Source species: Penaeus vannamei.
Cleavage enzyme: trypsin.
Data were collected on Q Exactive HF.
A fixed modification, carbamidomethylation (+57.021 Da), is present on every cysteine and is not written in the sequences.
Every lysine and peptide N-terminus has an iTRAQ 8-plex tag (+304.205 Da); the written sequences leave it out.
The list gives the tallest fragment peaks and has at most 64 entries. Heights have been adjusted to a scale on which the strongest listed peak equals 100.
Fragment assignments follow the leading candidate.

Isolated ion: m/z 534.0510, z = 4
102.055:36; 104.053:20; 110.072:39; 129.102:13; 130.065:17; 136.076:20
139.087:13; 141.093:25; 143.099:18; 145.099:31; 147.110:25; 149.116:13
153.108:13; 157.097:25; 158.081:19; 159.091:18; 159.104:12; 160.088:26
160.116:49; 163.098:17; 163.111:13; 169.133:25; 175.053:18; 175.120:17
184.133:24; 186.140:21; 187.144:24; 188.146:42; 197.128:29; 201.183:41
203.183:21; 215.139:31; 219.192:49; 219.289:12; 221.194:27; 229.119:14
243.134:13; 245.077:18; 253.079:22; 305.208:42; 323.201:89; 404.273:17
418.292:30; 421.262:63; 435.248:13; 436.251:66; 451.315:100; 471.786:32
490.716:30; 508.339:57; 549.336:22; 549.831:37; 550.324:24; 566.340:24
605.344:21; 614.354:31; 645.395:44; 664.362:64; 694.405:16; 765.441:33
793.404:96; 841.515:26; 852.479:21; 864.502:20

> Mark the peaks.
{"y1": 451.32, "y2": 508.34, "y3": 645.40, "y3++": 323.20, "y5": 841.52, "y5++": 421.26, "y6++": 471.79, "y8++": 549.83, "y9++": 614.35, "b1": 436.25, "b2": 549.34, "b3": 664.36, "b4": 793.40, "y9-H2O++": 605.34, "int(GV-CO)": 129.10, "int(GV)": 157.10, "int(PV-CO)": 169.13, "int(PV)": 197.13, "int(EI-CO)": 215.14, "int(LD)": 229.12, "int(EI)": 243.13, "int(DE)": 245.08, "E immonium": 102.06, "M immonium": 104.05, "H immonium": 110.07}

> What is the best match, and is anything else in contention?
MLDEIEGVTPVHGK
Certainty: very strong, 99%

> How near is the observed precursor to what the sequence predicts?
By calculation the m/z is 534.0513, which means an error of -0.6 ppm.

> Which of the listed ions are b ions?
b1, b2, b3 and b4.

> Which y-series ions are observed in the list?
y1, y2, y3, y5, y6, y8 and y9.